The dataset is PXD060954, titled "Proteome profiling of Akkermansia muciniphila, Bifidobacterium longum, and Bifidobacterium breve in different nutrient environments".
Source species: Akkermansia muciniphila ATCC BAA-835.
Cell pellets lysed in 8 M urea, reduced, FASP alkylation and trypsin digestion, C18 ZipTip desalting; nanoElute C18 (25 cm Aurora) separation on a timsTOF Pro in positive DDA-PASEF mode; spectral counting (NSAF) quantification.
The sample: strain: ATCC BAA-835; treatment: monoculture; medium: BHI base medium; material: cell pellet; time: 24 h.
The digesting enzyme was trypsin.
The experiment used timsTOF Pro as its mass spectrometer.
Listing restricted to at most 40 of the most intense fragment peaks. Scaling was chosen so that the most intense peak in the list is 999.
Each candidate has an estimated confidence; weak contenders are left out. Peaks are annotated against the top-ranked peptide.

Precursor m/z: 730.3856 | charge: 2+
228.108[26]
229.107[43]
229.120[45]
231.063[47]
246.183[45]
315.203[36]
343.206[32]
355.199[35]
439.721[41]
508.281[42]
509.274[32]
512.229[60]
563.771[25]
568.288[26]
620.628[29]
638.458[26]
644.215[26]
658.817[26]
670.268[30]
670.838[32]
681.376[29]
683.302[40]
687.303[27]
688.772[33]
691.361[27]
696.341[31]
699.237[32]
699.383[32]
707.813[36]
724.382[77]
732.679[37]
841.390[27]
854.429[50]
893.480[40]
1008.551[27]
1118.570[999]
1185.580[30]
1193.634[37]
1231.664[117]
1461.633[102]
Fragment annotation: y2 (246.183), y4 (508.281), y10 (1118.570), y11 (1231.664), b2 (229.120), b7 (724.382), y3-H2O (343.206)
Best match: LDIPEGVEVFDVK
Confidence: firm
Not ruled out: none
Modified residues: none; Calculated mass: 1458.7606 Da; Precursor mass error: -2.7 ppm; Explained intensity: 54%